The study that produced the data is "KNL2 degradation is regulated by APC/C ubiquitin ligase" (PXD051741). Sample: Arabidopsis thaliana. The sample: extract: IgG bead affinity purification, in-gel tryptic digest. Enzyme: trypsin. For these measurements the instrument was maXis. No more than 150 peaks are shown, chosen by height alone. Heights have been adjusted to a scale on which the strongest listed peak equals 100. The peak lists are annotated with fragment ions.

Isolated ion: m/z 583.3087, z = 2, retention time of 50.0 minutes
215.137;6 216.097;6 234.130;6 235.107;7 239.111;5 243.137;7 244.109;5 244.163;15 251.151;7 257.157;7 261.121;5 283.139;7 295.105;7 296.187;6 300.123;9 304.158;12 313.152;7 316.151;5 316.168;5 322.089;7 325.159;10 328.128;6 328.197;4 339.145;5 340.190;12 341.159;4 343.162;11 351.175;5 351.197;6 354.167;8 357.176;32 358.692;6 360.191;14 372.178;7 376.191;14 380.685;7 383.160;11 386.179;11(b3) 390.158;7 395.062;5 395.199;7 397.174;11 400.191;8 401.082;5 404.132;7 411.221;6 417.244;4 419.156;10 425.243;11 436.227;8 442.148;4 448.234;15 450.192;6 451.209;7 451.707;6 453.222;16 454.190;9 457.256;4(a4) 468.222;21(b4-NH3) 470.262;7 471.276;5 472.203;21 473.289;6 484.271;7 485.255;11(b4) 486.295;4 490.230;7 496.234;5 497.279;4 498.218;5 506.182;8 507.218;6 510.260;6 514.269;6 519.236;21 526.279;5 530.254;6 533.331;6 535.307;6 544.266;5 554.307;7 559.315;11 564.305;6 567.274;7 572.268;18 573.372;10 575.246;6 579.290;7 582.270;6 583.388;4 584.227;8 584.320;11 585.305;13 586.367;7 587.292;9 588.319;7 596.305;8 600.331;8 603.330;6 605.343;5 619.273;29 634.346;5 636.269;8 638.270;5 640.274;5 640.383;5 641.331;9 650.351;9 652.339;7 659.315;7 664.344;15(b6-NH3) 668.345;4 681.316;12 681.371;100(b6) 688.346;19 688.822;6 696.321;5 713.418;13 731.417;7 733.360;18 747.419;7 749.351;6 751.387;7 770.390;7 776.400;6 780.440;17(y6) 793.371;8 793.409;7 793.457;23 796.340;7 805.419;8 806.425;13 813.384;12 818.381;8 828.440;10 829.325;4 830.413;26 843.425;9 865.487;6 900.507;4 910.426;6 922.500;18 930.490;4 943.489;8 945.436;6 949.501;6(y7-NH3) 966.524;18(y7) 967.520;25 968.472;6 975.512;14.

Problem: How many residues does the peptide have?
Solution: 9 amino acid residues.

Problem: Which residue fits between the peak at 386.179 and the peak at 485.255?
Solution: It works out to 99.076, which fits valine (V) (residue mass 99.068).

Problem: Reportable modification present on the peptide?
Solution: The answer is no.

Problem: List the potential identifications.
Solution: AQWVPVYFR
P(correct): 98%

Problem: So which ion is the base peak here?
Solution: The ion observed at m/z 681.371 is b6. It represents the first 6 residues (AQWVPV), charge 1+.

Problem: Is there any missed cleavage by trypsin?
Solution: No, none.

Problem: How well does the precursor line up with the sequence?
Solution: The m/z calculates to 583.3113, so the error is -4.4 ppm.

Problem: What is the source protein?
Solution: Protein FAR1-RELATED SEQUENCE 3 (FRS3, Q9ZVC9), residues 399 to 407 (shared; other genes: 4).